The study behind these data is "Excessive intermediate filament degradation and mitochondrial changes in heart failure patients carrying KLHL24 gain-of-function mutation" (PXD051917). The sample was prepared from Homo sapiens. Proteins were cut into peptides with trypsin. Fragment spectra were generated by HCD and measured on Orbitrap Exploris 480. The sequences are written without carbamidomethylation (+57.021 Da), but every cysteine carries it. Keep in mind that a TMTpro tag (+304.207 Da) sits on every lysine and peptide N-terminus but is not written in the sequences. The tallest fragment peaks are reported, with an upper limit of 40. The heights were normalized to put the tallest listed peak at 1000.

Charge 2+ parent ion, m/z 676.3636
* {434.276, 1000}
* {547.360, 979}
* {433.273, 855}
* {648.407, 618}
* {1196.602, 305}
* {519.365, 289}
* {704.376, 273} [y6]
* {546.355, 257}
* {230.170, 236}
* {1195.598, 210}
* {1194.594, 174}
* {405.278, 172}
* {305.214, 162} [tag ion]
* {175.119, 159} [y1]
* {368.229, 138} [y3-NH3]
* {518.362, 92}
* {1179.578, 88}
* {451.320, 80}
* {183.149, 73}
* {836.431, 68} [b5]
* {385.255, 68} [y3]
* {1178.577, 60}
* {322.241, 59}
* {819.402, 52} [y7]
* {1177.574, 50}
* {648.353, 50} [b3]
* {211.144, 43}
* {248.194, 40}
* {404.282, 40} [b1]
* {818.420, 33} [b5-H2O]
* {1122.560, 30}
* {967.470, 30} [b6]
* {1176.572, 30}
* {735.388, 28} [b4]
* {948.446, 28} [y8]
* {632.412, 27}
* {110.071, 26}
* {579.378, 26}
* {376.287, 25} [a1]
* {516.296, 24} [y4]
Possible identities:
1. VEDSTMPIR (90%)
Chemical formula: C51[13C]7H99N13[15N]2O19S; Precursor error: -0.8 ppm; Bond coverage: 7 of 8; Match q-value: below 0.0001; Organism: Homo sapiens; Measured neutral mass: 1350.713 Da